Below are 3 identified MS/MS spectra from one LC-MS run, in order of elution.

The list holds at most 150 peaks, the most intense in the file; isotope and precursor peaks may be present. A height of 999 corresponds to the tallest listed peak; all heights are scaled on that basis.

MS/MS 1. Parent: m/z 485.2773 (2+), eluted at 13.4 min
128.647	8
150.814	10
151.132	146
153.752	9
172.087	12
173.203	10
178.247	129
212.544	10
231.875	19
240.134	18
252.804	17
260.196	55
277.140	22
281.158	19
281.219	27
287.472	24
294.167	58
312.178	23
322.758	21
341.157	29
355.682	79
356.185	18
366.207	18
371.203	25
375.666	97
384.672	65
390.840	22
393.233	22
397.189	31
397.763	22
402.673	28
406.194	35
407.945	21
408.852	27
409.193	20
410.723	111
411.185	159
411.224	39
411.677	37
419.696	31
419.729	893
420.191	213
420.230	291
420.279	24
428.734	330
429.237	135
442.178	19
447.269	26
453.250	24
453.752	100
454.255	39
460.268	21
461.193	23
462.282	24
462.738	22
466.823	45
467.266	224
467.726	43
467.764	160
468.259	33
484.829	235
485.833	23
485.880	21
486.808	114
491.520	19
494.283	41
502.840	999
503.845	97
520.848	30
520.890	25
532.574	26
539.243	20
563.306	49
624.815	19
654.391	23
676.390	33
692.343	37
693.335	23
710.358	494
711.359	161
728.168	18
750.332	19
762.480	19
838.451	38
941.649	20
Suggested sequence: HRVTSEKL
Estimated confidence: 99%
Cleavages seen: 5 of 7
Protein: Protein FMC1 homolog (FMC1, Q96HJ9)
Precursor neutral mass: 968.540 Da
Peak identities:
- 260.196: y2
- 676.390: y6
- 294.167: b2
- 393.233: b3
- 494.283: b4
- 710.358: b6
- 355.682: b6^2
- 838.451: b7
- 419.729: b7^2
- 277.140: b2-NH3
- 563.306: b5-H2O
- 692.343: b6-H2O
- 693.335: b6-NH3
- 410.723: b7-H2O^2
- 356.185: b6^2+i
- 411.224: b7-H2O^2+i
- 420.230: b7^2+i
- 711.359: b6+i

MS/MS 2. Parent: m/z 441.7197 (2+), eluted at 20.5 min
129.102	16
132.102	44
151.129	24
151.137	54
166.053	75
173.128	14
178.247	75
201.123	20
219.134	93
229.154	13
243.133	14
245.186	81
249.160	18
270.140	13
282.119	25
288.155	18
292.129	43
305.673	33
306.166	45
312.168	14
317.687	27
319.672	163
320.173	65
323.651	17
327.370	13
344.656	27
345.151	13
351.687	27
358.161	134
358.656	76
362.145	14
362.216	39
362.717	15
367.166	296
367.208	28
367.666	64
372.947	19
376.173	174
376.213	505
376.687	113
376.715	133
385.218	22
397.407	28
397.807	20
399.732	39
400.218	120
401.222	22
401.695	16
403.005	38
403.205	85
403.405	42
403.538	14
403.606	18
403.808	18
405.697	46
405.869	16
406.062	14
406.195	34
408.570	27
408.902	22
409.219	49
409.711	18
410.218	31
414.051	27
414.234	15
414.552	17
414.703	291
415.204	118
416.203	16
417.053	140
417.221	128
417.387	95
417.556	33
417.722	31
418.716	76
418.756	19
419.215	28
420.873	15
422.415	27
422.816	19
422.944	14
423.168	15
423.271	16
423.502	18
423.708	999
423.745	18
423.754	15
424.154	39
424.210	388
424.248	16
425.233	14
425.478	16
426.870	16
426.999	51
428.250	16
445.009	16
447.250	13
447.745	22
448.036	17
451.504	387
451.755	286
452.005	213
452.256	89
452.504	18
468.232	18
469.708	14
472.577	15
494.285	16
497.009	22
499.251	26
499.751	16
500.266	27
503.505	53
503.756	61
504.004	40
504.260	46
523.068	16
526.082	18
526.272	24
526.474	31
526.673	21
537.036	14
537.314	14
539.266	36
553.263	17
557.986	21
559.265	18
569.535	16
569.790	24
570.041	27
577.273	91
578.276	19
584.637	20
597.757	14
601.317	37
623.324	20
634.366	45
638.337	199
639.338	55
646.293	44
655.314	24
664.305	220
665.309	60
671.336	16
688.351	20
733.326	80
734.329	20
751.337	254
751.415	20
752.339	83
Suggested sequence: GHSPPTSSL
Estimated confidence: 99%
Cleavages seen: 5 of 8
Protein: Tyrosine-protein kinase JAK3 (JAK3, P52333)
Precursor neutral mass: 881.425 Da
Peak identities:
- 132.102: y1
- 219.134: y2
- 306.166: y3
- 601.317: y6
- 688.351: y7
- 282.119: b3
- 577.273: b6
- 664.305: b7
- 751.337: b8
- 376.173: b8^2
- 201.123: y2-H2O
- 288.155: y3-H2O
- 559.265: b6-H2O
- 646.293: b7-H2O
- 323.651: b7-H2O^2
- 733.326: b8-H2O
- 367.166: b8-H2O^2
- 367.666: b8-H2O^2+i
- 578.276: b6+i
- 665.309: b7+i
- 734.329: b8-H2O+i
- 752.339: b8+i

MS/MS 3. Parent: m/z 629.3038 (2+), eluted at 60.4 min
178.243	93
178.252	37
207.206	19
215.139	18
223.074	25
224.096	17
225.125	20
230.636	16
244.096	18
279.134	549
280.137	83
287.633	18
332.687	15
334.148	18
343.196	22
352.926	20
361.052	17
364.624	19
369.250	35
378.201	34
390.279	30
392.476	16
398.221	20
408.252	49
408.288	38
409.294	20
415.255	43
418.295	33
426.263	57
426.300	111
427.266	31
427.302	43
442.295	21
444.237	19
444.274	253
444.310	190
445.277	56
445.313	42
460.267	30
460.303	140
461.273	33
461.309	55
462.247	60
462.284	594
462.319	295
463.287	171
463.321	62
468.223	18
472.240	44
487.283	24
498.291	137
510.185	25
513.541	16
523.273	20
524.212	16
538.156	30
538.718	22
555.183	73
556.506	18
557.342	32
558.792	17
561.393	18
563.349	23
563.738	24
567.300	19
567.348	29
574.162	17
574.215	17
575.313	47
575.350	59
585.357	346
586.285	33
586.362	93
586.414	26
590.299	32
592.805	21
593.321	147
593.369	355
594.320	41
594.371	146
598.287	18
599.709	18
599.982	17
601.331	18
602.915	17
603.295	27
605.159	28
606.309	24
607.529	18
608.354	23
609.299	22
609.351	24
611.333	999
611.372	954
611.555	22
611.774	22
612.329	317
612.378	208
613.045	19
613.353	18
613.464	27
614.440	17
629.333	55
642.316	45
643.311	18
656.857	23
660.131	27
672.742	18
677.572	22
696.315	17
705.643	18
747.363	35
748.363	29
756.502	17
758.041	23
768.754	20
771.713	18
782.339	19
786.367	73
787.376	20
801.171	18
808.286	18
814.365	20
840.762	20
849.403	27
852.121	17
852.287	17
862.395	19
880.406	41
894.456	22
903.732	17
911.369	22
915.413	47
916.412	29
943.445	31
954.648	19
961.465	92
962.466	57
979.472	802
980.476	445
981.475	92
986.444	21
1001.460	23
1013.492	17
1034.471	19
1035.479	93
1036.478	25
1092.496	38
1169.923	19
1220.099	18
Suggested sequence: SALAEGSTYVPY
Estimated confidence: 99%
Cleavages seen: 6 of 11
Protein: Kinesin-1 heavy chain (KIF5B, P33176)
Precursor neutral mass: 1256.593 Da
Peak identities:
- 279.134: y2
- 378.201: y3
- 642.316: y5
- 786.367: y7
- 915.413: y8
- 986.444: y9
- 343.196: b4
- 472.240: b5
- 880.406: b9
- 979.472: b10
- 598.287: b7-H2O
- 862.395: b9-H2O
- 961.465: b10-H2O
- 280.137: y2+i
- 787.376: y7+i
- 916.412: y8+i
- 962.466: b10-H2O+i
- 980.476: b10+i
- 981.475: b10+2i
Looks chimeric with: FLHWYTGEGM[+15.9949] (2+), giving y2 223.074, b3 398.221, y5 510.185, b5 747.363, b8 1034.471

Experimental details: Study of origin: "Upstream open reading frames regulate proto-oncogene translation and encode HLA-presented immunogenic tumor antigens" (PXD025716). The sample was taken from Homo sapiens. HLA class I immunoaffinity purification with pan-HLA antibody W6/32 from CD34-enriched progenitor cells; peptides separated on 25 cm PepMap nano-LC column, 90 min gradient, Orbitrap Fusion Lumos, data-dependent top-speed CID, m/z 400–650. No enzymatic digestion preceded the measurement of these peptides. Note that fragmentation was by CID.